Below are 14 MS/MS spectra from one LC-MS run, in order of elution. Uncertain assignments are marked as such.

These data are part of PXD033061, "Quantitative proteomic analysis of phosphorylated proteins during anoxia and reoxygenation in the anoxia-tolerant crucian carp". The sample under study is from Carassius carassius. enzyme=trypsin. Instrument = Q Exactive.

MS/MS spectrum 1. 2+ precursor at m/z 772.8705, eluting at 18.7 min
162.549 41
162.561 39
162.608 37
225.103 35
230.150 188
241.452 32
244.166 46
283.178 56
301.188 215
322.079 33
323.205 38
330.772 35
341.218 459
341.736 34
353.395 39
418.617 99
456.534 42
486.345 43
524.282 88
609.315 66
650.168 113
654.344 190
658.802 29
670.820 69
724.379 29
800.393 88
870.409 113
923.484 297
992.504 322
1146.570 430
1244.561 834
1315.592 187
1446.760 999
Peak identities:
y2 +PK: 244.166
y3 +P: 341.218
y6 +PSE: 654.344
y9 +PTA: 923.484
y12 +PGS(ph): 1244.561
y13 +A: 1315.592
b2 +TK: 230.150
b3 +A: 301.188
y3-18: 323.205
y10-98: 992.504
y12-98: 1146.570
y13-98^2+: 609.315
b3-18: 283.178
b6-98: 524.282
internal-PGS(ph): 322.079
Candidate: TKAPGS(ph)PTAPSEPPK
Confidence: 99%
Next best: none found
Molecular formula: C64H106N17O25P | Share of listed intensity explained: 64% | Bonds covered: 6 of 14

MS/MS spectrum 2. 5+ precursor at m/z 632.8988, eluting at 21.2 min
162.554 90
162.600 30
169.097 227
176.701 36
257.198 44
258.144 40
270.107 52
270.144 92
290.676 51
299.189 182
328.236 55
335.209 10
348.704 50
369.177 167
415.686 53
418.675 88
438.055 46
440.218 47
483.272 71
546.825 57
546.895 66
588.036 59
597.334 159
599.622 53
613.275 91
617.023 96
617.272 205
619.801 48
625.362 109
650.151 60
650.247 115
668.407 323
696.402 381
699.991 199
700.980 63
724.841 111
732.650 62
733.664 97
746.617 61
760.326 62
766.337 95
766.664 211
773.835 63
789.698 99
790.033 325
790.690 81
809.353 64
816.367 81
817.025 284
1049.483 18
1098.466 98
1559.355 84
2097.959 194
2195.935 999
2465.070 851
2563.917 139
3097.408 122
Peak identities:
y5: 613.275
y14^2+: 773.835
y15^2+ +A: 809.353
y20: 2195.935
y20^2+: 1098.466
y20^3+: 732.650
y21^3+ +T: 766.337
y23 +PA: 2465.070
b2 +KK: 257.198
b6: 625.362
b7 +A: 696.402
b7^2+: 348.704
b10^2+ +PAT: 483.272
y2-18: 258.144
y14-98^2+: 724.841
y20-98: 2097.959
y20-98^2+: 1049.483
a7: 668.407
internal-AP: 169.097
internal-PDG: 270.107
internal-PAT: 270.144
internal-PDGV: 369.177
Candidate: KKPDGVAPATPNTEHAGQPGDRGS(ph)VSSYEK
Confidence: 75%
Next best: KKPDGVAPATPNTEHAGQPGDRGSVS(ph)SYEK (5%); KKPDGVAPATPNTEHAGQPGDRGSVSS(ph)YEK (5%)

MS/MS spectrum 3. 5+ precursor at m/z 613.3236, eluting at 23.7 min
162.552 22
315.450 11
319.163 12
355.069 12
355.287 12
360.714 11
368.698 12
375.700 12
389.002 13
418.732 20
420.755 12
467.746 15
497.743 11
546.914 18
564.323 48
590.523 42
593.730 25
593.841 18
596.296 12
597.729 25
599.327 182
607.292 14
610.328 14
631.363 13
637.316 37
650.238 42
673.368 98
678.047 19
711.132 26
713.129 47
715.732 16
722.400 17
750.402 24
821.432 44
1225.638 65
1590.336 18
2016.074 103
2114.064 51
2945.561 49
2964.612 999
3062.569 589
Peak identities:
y5: 599.327
y6^2+ +H: 368.698
y8^2+ +PT: 467.746
y19: 2114.064
b6: 637.316
b6^2+: 319.163
b7 +I: 750.402
b7^2+: 375.700
b8 +A: 821.432
y19-98: 2016.074
parent-98^5+: 593.730
Candidate: RGHSAQIAKPIRPGQPPVAS(ph)PTHPNVNR
Confidence: 90%
Next best: none found
Molecular formula: C129H213N46O39P | Share of listed intensity explained: 18% | Bonds covered: 7 of 27

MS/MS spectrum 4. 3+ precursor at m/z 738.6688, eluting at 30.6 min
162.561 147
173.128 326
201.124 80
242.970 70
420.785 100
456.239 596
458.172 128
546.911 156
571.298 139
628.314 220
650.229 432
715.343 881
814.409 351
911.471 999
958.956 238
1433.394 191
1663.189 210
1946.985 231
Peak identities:
y5: 571.298
y6 +G: 628.314
y7 +S: 715.343
y8 +V: 814.409
y9 +P: 911.471
y9^2+: 456.239
b2 +SL: 201.124
a2: 173.128
Candidate: SLPNS(ph)PSHSGASTPVSGPGQNR
Confidence: 50%
Next best: SLPNSPS(ph)HSGASTPVSGPGQNR (15%); SLPNSPSHS(ph)GASTPVSGPGQNR (10%); SLPNSPSHSGAS(ph)TPVSGPGQNR (5%)

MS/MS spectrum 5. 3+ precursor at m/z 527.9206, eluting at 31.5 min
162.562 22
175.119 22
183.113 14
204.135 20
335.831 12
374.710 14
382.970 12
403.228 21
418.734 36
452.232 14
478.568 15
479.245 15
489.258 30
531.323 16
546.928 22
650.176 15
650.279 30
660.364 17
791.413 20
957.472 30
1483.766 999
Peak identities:
y1 +R: 175.119
y3 +LD: 403.228
y4 +K: 531.323
y5 +E: 660.364
y6 +M: 791.413
y8-98: 957.472
y8-98^2+: 479.245
Candidate: SRVPSPS(ph)MEKLDR
Confidence: 70%
Next best: SRVPS(ph)PSMEKLDR (15%)

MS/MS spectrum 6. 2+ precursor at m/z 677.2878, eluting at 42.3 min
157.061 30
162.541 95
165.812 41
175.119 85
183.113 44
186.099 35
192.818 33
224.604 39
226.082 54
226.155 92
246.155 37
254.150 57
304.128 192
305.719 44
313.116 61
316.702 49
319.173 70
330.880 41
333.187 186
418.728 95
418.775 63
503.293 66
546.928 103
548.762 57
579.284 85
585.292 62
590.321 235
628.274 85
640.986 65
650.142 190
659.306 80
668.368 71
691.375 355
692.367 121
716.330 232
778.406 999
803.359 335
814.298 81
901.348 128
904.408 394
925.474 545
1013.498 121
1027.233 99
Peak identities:
y1 +R: 175.119
y2 +A: 246.155
y3 +S: 333.187
y5 +AV: 503.293
y6 +S: 590.321
y7 +T: 691.375
y8 +S: 778.406
y9 +F: 925.474
b2-98: 157.061
Candidate: SS(ph)SSFSTSAVSAR
Confidence: 45%
Next best: S(ph)SSSFSTSAVSAR (30%); SSSS(ph)FSTSAVSAR (15%); SSS(ph)SFSTSAVSAR (10%)

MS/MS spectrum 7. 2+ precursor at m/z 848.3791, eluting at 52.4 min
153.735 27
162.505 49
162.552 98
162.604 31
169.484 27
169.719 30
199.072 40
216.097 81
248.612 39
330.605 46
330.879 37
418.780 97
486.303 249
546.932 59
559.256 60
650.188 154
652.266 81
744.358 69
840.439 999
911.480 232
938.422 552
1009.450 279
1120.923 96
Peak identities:
y4: 486.303
y8: 938.422
y9 +A: 1009.450
b2 +NT: 216.097
y8-98: 840.439
y9-98: 911.480
b2-17: 199.072
Candidate: NTGNTAQAPMGS(ph)PLTR
Confidence: 90%
Next best: none found
Molecular formula: C65H111N22O27PS | Share of listed intensity explained: 71% | Bonds covered: 4 of 15

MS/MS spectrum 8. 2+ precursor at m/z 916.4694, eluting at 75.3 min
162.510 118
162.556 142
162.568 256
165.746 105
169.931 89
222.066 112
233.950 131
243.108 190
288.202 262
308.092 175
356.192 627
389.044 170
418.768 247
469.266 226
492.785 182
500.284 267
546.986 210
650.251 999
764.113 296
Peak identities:
y2 +LR: 288.202
y4 +PD: 500.284
b2 +NQ: 243.108
b3 +L: 356.192
y5-17: 650.251
Candidate: NQLLPSVKPTSS(ph)PDLR
Confidence: 60%
Next best: NQLLPS(ph)VKPTSSPDLR (10%); NQLLPSVKPTS(ph)SPDLR (10%); NQLLPSVKPT(ph)SSPDLR (10%)

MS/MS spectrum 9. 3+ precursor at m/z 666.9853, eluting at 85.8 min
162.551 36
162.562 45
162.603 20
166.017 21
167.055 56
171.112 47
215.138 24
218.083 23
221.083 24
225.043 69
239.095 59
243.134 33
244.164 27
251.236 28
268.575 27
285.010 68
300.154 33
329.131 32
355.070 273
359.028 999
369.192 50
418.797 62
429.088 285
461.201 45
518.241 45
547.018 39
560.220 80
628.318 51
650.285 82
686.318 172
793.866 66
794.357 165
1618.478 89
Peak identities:
y2 +PK: 244.164
y12^2+: 686.318
y14^2+ +TN: 793.866
b2 +LG: 171.112
b6: 628.318
Candidate: LGLETNPFTDSKS(ph)PTSPK
Confidence: 25%
Next best: LGLETNPFTDSKSPTS(ph)PK (20%); LGLETNPFTDS(ph)KSPTSPK (5%)

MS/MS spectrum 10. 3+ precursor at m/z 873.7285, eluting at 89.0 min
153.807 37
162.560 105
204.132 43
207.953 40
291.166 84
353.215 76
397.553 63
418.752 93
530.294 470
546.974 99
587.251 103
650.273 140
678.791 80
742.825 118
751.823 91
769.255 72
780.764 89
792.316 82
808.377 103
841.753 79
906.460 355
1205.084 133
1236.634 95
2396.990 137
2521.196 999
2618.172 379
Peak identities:
y2 +GK: 204.132
y3 +S: 291.166
y6 +PAA: 530.294
y9 +YNV: 906.460
b10-98^2+: 587.251
b13-98^2+: 751.823
b13-17^2+: 792.316
b14-98^2+: 808.377
Candidate: S(ph)QSQHELDEHLSELYNVPAASGK
Confidence: 70%
Next best: SQS(ph)QHELDEHLSELYNVPAASGK (15%)

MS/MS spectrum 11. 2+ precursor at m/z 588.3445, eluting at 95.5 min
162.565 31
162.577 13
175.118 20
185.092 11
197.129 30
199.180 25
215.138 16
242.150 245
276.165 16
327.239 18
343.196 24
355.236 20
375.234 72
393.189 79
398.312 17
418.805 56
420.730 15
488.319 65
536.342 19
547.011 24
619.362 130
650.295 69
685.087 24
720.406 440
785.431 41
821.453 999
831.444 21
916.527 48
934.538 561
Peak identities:
y1 +R: 175.118
y2 +T: 276.165
y3 +V: 375.234
y4 +L: 488.319
y5 +M: 619.362
y6 +T: 720.406
y7 +T: 821.453
y8 +L: 934.538
b3 +GAI: 242.150
b4 +L: 355.236
y8-18: 916.527
a4: 327.239
internal-LT-18: 197.129
internal-LT: 215.138
Candidate: GAILTTMLVTR
Confidence: 99%
Next best: none found
Molecular formula: C51H94N14O15S | Share of listed intensity explained: 85% | Bonds covered: 8 of 10

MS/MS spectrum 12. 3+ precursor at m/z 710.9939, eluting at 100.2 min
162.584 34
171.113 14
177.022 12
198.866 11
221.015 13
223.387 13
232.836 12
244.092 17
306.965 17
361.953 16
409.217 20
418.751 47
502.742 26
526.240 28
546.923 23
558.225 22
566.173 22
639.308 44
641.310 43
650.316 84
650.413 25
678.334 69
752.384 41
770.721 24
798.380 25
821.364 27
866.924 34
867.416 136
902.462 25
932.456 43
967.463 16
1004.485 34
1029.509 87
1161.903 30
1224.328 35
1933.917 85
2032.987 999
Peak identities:
y3 +FSR: 409.217
y5 +TE: 639.308
y6 +L: 752.384
y7 +D: 867.416
y8 +H: 1004.485
y8^2+: 502.742
b2 +VA: 171.113
y16-98: 1933.917
y16-98^2+: 967.463
b9-98: 1029.509
b11-98^2+: 641.310
parent-98^3+: 678.334
Candidate: VAMYREPS(ph)LHDLTEFSR
Confidence: 90%
Next best: none found
Molecular formula: C90H140N25O31PS | Share of listed intensity explained: 27% | Bonds covered: 6 of 16

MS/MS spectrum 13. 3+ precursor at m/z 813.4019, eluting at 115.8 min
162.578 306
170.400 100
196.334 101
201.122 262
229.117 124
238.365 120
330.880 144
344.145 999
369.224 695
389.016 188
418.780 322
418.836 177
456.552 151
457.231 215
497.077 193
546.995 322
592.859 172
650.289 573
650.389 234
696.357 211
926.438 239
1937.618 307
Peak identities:
y3 +PPR: 369.224
b2 +DL: 229.117
b3 +D: 344.145
b4 +L: 457.231
y16-17^2+: 926.438
a2: 201.122
Candidate: DLDLIQSTPM(ox)ESTLS(ph)LKTPPR
Confidence: 15%
Next best: DLDLIQSTPM(ox)ESTLSLKT(ph)PPR (15%); DLDLIQST(ph)PM(ox)ESTLSLKTPPR (10%); DLDLIQSTPM(ox)ES(ph)TLSLKTPPR (10%)

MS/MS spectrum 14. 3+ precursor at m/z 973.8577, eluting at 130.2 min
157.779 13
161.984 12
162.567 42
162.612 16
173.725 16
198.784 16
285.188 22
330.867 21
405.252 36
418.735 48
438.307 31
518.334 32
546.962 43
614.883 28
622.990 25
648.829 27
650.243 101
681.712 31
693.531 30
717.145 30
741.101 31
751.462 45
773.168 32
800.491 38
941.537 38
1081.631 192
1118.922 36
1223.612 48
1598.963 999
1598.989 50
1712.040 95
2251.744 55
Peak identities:
y9: 1081.631
y13^2+: 751.462
y14 +P: 1598.963
y15 +L: 1712.040
b12-98: 1223.612
internal-LPPP: 405.252
internal-PPPII: 518.334
Candidate: TGS(ph)LDGQNELLLPPPIIPLKKPVEDR
Confidence: 40%
Next best: T(ph)GSLDGQNELLLPPPIIPLKKPVEDR (15%)